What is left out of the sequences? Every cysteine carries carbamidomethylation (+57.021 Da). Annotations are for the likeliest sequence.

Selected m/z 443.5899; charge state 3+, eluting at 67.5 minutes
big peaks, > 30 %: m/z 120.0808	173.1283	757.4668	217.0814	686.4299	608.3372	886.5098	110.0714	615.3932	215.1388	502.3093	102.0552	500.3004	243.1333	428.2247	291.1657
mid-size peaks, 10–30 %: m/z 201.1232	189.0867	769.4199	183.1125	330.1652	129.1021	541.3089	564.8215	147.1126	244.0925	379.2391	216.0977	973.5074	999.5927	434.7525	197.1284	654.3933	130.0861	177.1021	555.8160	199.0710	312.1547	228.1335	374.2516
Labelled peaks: 102.0552 -> immonium E, 129.1021 -> y1-H2O, 130.0861 -> y1-NH3, 147.1126 -> y1, 173.1283 -> a2, 183.1125 -> b2-H2O, 189.0867 -> int. SE-CO, 199.0710 -> int. SE-H2O, 201.1232 -> b2, 215.1388 -> int. EL-CO, 217.0814 -> int. SE, 243.1333 -> int. EL, 312.1547 -> b3-H2O, 330.1652 -> b3, 374.2516 -> y3, 379.2391 -> y7++, 434.7525 -> y8-H2O++, 500.3004 -> y9++, 502.3093 -> y4, 555.8160 -> y10-H2O++, 564.8215 -> y10++, 608.3372 -> y11++, 615.3932 -> y5, 686.4299 -> y6, 757.4668 -> y7, 886.5098 -> y8, 999.5927 -> y9
Possible sequences:
- LSELEAALQRAK (high, 99%)
Chemical formula: C57H101N17O19
Calculated mass: 1327.7460 Da
Precursor mass error: +1.4 ppm
Bonds covered: 10 of 11
Species: Homo sapiens
Precursor neutral mass: 1327.748 Da
Residues the ladder does not order: R10-A11

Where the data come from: The specimen is from Homo sapiens. Sample details: method: Q Exactive, LC-MS/MS. Proteolytic enzyme: trypsin. The fragments were produced by HCD.